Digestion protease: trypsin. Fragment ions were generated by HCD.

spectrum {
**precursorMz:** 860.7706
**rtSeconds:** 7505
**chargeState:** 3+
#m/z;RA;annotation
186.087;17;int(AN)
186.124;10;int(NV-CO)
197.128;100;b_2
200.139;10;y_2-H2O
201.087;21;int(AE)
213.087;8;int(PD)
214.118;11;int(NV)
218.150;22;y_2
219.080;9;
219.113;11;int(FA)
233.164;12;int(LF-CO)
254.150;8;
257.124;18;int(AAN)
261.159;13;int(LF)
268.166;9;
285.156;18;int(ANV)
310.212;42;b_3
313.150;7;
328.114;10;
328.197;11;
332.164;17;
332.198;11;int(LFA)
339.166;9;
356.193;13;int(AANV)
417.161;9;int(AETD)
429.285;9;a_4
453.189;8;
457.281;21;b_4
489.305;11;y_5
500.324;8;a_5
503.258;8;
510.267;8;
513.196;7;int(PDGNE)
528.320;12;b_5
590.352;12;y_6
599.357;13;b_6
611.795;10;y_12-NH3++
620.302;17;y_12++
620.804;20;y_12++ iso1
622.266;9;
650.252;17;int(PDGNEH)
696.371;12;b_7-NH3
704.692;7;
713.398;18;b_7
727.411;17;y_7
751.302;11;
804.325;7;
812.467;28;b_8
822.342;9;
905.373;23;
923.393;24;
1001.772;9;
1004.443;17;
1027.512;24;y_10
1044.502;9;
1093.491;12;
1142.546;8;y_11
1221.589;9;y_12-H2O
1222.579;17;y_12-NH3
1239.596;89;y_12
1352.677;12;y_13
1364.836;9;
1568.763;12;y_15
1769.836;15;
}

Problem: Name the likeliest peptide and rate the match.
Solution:
- PVLFAANVAETDLPDGNEHTATVAK, probability 99%

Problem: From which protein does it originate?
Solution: Ribosome-binding ATPase YchF (ychF, Q8KFN7), residues 200 to 224.